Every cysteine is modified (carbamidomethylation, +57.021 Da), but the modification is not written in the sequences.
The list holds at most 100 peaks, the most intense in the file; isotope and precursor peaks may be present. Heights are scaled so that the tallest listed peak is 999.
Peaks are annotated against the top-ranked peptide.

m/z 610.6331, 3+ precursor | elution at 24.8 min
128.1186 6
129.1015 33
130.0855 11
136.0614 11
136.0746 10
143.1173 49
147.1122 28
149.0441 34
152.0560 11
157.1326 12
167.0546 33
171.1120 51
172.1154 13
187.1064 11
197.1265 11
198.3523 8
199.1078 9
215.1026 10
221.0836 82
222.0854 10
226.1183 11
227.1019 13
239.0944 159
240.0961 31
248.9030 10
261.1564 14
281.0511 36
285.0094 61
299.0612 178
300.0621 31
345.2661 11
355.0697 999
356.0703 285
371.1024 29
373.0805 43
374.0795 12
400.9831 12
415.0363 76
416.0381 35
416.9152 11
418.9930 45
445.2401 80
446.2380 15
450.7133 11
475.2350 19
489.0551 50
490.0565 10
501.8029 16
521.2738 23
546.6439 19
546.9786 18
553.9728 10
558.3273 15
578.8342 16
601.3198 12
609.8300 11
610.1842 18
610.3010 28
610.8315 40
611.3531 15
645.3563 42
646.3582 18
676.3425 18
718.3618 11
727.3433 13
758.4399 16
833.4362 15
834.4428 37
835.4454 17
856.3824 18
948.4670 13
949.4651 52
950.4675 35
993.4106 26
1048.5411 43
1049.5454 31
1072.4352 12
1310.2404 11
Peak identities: 147.1122 = y1 +K; 261.1564 = y2 +N; 445.2401 = y4 +PS; 558.3273 = y5 +L; 645.3563 = y6 +S; 758.4399 = y7 +I; 727.3433 = b7; 856.3824 = b8 +E; 1072.4352 = b10 +SE; 129.1015 = y1-18; 130.0855 = y1-17; 646.3582 = y6 13C
Ranking:
  SGPENKNESEISLPSNK (confidence 90%)
Theoretical neutral mass: 1828.8803 Da | Precursor error: -1.5 ppm | Bond coverage: 8 of 16 | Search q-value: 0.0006

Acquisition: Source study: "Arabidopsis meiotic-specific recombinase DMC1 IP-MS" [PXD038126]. Sample source (organism): Arabidopsis thaliana. The sample: treatment: anti-FLAG immunoprecipitation. Digested with trypsin. The fragmentation method was HCD, and the measurements were made on Orbitrap Fusion Lumos.